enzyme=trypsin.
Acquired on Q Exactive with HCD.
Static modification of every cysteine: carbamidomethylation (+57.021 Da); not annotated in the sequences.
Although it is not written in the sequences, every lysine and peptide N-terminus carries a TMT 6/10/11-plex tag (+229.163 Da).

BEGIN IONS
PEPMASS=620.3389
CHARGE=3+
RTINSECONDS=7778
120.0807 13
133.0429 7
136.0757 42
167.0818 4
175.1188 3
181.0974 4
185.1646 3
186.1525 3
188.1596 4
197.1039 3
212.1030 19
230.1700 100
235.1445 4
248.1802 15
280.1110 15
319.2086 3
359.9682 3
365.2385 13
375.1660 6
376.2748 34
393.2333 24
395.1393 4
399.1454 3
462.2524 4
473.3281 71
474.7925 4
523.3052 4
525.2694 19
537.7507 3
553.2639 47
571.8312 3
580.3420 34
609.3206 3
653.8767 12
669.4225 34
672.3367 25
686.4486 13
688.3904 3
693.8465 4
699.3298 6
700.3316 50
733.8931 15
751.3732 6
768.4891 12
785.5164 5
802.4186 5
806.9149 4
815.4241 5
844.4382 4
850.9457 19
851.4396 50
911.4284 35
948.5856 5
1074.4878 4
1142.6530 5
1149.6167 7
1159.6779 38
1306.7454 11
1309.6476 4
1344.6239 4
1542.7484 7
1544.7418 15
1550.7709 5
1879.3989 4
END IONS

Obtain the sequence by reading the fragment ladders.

Precursor record: m/z 620.3389 | charge 3+ | neutral mass 1857.995 Da.

For the y series, read from the C-terminus and start from water plus a proton (19.018):
y1 376.2748: +357.2570 = K(+229.16)
y2 473.3281: +97.0533 = P
y4 686.4486: +213.1205 = a gap consistent with G + R, or N + V
y5 785.5164: +99.0678 = V
y6 948.5856: +163.0692 = Y
y8 1159.6779: +211.0923 = a gap consistent with N + P
y9 1306.7454: +147.0675 = F
Remainder from the last y ion to MH+: 552.26 = a gap consistent with C(+57.02) + Y, after taking off the terminal +229.16

b series from the N-terminal end, starting value H+ (1.007):
b1 393.2333: +392.2260 = Y with the terminal +229.16
b2 553.2639: +160.0306 = C(+57.02)
b3 700.3316: +147.0677 = F
b5 911.4284: +211.0968 = a gap consistent with N + P
b6 1074.4878: +163.0594 = Y

Result: YCF[211.0968]YV[213.1205]PK, incomplete where a mass is shown.

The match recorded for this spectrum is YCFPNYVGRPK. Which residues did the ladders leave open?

PN accounts for the 211.0968 gap (calc. 211.096).
GR accounts for the 213.1205 gap (calc. 213.123).
Total: 1857.997 Da calculated, 1857.995 Da from the precursor.

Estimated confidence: 0.99
Interpreted peaks:
- 120.08: imm(F)
- 133.04: imm(C(cam))
- 136.08: imm(Y)
- 212.10: internal PN
- 230.17: cleaved tag
- 365.24: a1
- 375.17: internal PNY
- 376.27: y1
- 393.23: b1
- 473.33: y2
- 474.79: y6^2+
- 523.31: y7-NH3^2+
- 525.27: a2
- 553.26: b2
- 571.83: y8-NH3^2+
- 580.34: y8^2+
- 653.88: y9^2+
- 669.42: y4-NH3
- 672.34: a3
- 686.45: y4
- 693.85: b9^2+
- 700.33: b3
- 733.89: y10^2+
- 768.49: y5-NH3
- 785.52: y5
- 911.43: b5
- 948.59: y6
- 1074.49: b6
- 1142.65: y8-NH3
- 1159.68: y8
- 1306.75: y9